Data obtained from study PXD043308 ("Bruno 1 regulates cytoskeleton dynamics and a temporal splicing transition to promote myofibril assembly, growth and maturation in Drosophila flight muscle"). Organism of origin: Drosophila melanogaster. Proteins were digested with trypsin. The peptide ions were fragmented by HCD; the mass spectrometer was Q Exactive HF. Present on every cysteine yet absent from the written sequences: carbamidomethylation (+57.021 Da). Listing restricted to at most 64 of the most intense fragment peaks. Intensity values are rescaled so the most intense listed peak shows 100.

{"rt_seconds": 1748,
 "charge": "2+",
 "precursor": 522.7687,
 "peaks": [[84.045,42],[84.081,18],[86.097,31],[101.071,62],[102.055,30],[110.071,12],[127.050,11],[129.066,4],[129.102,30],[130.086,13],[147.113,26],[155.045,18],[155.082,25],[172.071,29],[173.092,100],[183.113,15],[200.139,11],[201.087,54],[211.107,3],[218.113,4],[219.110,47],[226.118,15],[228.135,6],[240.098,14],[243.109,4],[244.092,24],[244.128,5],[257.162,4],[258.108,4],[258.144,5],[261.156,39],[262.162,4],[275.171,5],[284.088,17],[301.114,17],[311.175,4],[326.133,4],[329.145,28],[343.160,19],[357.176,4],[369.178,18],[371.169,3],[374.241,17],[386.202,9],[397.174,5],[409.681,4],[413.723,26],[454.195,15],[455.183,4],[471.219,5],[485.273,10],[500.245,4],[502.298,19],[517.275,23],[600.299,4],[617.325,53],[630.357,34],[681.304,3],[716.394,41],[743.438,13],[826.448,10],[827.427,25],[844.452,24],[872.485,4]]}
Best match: AEQVDQLNK
Confidence: very strong, 99%
Theoretical neutral mass: 1043.5247 Da
Matched intensity: 67%
Bond coverage: 7 of 8
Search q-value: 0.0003
Peptide ends: one end was not made by the enzyme
Residues the ladder does not order: A1-E2
Peaks accounted for: imm. E-H2O = 84.05; imm. K-NH3 = 84.08; imm. L/I = 86.10; imm. Q = 101.07; imm. E = 102.06; y1-H2O = 129.10; y1-NH3 = 130.09; y1 = 147.11; a2 = 173.09; int. QV-CO = 200.14; b2 = 201.09; int. QV = 228.14; int. EQ-H2O = 240.10; int. DQ = 244.09; y2-NH3 = 244.13; int. EQ = 258.11; y2 = 261.16; b3 = 329.15; int. QVD = 343.16; int. EQV = 357.18; y3 = 374.24; y7-H2O^2 = 413.72; int. QVDQ = 471.22; y4-NH3 = 485.27; y4 = 502.30; y5-NH3 = 600.30; y5 = 617.33; y6 = 716.39; y7-H2O = 826.45; y7-NH3 = 827.43; y7 = 844.45